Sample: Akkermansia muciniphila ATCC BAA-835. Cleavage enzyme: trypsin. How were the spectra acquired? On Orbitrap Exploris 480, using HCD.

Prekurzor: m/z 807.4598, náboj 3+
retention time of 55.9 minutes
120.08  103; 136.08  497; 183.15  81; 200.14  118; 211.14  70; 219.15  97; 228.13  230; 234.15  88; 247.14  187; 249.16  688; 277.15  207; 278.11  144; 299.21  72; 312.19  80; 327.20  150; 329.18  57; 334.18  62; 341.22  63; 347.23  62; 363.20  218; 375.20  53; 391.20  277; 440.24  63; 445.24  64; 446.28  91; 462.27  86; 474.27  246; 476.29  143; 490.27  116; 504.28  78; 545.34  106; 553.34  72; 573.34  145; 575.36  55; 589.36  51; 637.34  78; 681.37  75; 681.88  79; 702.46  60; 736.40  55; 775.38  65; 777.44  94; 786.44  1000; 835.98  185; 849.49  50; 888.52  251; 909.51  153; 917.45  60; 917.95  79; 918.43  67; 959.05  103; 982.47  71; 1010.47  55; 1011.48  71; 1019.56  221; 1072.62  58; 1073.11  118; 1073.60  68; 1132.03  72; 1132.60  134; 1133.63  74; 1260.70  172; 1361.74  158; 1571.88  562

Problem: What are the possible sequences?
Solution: IYGGLVFVPLTGALMGEINKLSK (0.99)

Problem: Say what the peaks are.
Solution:
* 120.08 = immonium F
* 136.08 = immonium Y
* 183.15 = int(PL-28)
* 200.14 = int(IN-28)
* 211.14 = int(PL)
* 219.15 = int(VF-28)
* 228.13 = int(IN)
* 234.15 = y2
* 247.14 = int(VF)
* 249.16 = a2
* 277.15 = b2
* 278.11 = int(YGG)
* 312.19 = int(PLT)
* 327.20 = int(GGLV)
* 334.18 = b3
* 347.23 = y3
* 363.20 = a4
* 391.20 = b4
* 476.29 = a5
* 504.28 = b5
* 553.34 = int(PLTGAL)
* 589.36 = y5
* 681.37 = y13(2+)
* 681.88 = y13(2+) 13C
* 702.46 = y6
* 777.44 = y15-18(2+)
* 786.44 = y15(2+)
* 835.98 = y16(2+)
* 849.49 = b8
* 888.52 = y8
* 909.51 = y17(2+)
* 959.05 = y18(2+)
* 1019.56 = y9
* 1072.62 = y21(2+)
* 1260.70 = y12
* 1361.74 = y13
* 1571.88 = y15

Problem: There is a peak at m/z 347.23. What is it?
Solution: What appears at m/z 347.23 is y3, namely the last 3 residues (LSK), charge 1+.

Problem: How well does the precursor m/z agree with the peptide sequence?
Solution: The theoretical m/z is 807.4589, which gives an error of +1.1 ppm.

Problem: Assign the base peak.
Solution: Ion y15(2+) is the peak at m/z 786.44: the last 15 residues (PLTGALMGEINKLSK), charge 2+.